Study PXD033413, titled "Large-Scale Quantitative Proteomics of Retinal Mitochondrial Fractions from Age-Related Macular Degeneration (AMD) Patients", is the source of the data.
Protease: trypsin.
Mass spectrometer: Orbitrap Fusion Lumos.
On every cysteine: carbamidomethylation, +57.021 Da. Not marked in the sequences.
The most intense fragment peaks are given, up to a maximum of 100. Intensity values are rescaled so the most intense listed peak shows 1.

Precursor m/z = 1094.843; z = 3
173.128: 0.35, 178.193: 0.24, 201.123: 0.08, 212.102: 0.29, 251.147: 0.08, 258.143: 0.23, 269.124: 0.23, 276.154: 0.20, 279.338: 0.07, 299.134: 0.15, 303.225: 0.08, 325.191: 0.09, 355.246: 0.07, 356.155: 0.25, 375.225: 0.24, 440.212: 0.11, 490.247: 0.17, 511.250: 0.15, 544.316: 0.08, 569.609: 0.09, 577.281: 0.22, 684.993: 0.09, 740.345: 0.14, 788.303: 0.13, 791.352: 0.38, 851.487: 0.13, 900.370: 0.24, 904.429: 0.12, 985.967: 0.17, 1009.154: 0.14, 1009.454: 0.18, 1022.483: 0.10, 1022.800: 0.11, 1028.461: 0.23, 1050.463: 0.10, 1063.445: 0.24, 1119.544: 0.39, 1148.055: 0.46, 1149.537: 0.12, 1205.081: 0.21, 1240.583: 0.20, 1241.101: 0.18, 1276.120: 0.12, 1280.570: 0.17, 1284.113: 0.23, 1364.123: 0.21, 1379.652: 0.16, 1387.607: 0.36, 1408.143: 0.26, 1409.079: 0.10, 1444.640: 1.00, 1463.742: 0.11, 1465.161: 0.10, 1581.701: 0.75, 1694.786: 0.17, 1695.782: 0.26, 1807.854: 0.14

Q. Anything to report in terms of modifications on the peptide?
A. No modifications to list.

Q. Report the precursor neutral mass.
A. Subtract 1.00728 from the m/z and multiply the result by 3: 3281.507 Da.

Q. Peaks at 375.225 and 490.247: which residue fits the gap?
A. Difference 115.022, in line with aspartate (D) (residue mass 115.027).

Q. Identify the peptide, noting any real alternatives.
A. SLGPNSCSANGPGLYLIHGPNLYCYSDVEK
Confidence in the match: 0.99
Alternatives: none

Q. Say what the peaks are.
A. 1444.64 [y12] | 1581.70 [y13] | 1148.06 [y20++] | 1119.54 [y19++] | 791.35 [y13++] | 1387.61 [y11] | 173.13 [a2] | 212.10 [internal PN] | 1695.78 [y14 isotope] | 356.16 [internal GPNS] | 900.37 [y7] | 375.23 [y3] | 1063.45 [y8] | 258.14 [b3] | 1284.11 [y23++] | 269.12 [internal GPN] | 577.28 [y5] | 1205.08 [y21++] | 1364.12 [y24++] | 1240.58 [y22++] | 276.15 [y2] | 1694.79 [y14] | 490.25 [y4] | 985.97 [y16++] | 299.13 [internal PNS] | 740.35 [y6] | 1807.85 [y15] | 904.43 [y15++] | 251.15 [internal IH] | 201.12 [b2]

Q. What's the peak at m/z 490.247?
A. m/z 490.247 is y4: the last 4 residues (DVEK), charge 1+.

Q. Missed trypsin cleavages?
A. The peptide contains none.